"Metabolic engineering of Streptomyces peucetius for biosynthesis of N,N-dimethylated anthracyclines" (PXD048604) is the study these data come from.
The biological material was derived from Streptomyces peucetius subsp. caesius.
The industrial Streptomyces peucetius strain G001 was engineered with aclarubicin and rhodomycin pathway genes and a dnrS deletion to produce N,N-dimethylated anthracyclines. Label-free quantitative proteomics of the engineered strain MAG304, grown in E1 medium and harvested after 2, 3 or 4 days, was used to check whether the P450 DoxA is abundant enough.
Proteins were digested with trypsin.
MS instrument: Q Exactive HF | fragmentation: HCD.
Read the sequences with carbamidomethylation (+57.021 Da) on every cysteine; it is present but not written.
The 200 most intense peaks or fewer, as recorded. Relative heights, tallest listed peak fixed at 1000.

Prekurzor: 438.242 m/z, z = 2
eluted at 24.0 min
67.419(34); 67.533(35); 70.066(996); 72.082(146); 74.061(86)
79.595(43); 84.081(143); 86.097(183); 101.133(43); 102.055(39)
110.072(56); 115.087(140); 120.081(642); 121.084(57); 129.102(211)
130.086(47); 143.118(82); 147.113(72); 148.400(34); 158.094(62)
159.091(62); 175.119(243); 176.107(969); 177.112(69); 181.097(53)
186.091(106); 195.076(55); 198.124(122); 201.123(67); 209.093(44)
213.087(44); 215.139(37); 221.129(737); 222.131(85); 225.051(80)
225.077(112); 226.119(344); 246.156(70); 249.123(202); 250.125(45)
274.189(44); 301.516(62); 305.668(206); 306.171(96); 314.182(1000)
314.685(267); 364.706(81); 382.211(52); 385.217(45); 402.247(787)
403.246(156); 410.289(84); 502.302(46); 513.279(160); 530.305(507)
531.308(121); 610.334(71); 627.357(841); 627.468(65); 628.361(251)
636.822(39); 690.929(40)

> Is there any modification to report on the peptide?
Modifications to report: none.

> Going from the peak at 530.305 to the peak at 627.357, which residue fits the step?
Spacing 97.052 -> proline (P), residue mass 97.053.

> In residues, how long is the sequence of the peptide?
Peptide length = 8 residues.

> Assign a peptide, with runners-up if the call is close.
FTPQGVAR (prob. 0.99)

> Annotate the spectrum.
imm. P at 70.07 | imm. V at 72.08 | imm. T at 74.06 | imm. F at 120.08 | imm. F isotope at 121.08 | y1-NH3 at 158.09 | y1 at 175.12 | internal-PQ-CO at 198.12 | a2 at 221.13 | a2 isotope at 222.13 | internal-PQ at 226.12 | y2 at 246.16 | b2 at 249.12 | b2 isotope at 250.13 | y6-NH3++ at 305.67 | y6-NH3++ isotope at 306.17 | y6++ at 314.18 | y6++ isotope at 314.69 | y7++ at 364.71 | internal-PQGV at 382.21 | y4-NH3 at 385.22 | y4 at 402.25 | y5-NH3 at 513.28 | y5 at 530.31 | y5 isotope at 531.31 | y6-NH3 at 610.33 | y6 at 627.36 | y6 isotope at 628.36

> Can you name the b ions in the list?
b2.

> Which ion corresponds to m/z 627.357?
The signal at m/z 627.357 is annotated y6: the last 6 residues (PQGVAR), charge 1+.

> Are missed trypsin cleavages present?
No missed sites.